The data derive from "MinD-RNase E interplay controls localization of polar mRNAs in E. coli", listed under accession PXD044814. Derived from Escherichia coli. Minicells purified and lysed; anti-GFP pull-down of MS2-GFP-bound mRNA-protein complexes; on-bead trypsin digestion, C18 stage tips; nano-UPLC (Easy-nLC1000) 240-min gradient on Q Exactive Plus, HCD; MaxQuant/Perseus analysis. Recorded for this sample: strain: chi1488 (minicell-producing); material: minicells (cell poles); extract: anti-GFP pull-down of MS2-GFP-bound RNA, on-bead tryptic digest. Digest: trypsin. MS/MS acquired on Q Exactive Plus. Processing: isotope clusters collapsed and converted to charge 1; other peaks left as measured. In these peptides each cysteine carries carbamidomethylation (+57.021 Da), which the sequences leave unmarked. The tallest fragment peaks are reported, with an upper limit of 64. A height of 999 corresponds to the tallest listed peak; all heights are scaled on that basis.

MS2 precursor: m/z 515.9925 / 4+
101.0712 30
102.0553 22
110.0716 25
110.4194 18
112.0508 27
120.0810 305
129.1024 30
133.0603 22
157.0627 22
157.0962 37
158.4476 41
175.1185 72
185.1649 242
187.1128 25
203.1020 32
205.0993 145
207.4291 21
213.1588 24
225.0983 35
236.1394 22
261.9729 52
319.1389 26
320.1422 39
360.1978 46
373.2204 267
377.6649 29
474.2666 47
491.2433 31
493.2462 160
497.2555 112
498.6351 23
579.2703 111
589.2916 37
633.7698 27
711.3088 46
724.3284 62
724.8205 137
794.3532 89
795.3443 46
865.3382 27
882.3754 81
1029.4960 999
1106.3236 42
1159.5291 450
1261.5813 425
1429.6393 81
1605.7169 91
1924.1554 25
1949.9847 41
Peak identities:
y1 +R	175.1185
y3 +GQ	360.1978
y4 +H	497.2555
y9	1029.4960
y11 +TM	1261.5813
y13++ +GE	724.3284
y15 +GT	1605.7169
b2 +VI	213.1588
y13-H2O	1429.6393
y15-H2O++	794.3532
a2	185.1649
imm. Q	101.0712
imm. E	102.0553
imm. H	110.0716
Assignment: VIDQGTGETMGDMTKHGQR
Certainty: 0.90
Lower-ranked matches: -
Mods: none
Error: -0.3 ppm
Source protein: GTPase Obg (obg, Q8X9K7)
Taxon: Escherichia coli
Order not fixed by the main ion series: V1-I2, D3-Q4, G5-T6, G7-E8, T9-M10, G11-K15, G17-Q18